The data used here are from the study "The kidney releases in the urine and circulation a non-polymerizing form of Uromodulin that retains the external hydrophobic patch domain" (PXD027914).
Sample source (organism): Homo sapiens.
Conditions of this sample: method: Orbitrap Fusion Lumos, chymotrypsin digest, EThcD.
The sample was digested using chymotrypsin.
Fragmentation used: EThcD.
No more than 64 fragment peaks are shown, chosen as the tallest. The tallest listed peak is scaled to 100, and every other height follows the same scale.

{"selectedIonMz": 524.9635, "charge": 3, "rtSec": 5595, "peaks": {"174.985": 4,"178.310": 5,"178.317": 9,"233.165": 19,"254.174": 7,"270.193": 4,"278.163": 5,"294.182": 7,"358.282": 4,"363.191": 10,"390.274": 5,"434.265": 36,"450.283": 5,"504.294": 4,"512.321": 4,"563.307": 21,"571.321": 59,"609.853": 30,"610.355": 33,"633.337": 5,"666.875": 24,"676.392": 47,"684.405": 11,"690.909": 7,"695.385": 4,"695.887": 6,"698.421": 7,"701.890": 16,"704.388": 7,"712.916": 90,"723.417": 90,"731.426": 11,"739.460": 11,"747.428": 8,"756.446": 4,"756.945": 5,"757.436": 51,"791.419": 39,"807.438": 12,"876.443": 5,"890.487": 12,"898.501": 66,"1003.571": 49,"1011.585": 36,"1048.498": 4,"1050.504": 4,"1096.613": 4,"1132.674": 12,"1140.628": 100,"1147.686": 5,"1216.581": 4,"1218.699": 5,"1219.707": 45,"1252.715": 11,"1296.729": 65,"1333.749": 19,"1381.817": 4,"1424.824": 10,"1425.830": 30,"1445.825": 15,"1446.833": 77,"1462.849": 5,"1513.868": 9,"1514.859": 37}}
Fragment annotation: y2 (294.18), y3 (450.28), y6 (807.44), y9 (1147.69), y12++ (731.43), z2 (278.16), z3 (434.27), z4 (563.31), z5 (676.39), z6 (791.42), z7 (890.49), z8 (1003.57), z10 (1218.70), z10++ (609.85), z11++ (666.88), z12 (1445.83), z12++ (723.42), c5 (571.32), c6 (684.41), c8 (898.50), c9 (1011.59), c10 (1140.63), c11 (1296.73), c12 (1424.82), c12++ (712.92), z9+H (1132.67), z10+H (1219.71), z11+H (1333.75), z12+H (1446.83), b12-NH3++ (695.89), z10++ iso1 (610.36)
Call: [Gln->pyro-Glu]-QLNSKLVDLERKF
P(correct): 99%
Intensity explained: 77%
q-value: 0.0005
Source protein: Cubilin (CUBN, O60494)
Position in protein: 112-124
Taxon: Homo sapiens
Observed mass: 1571.869 Da
Order not fixed by the main ion series: none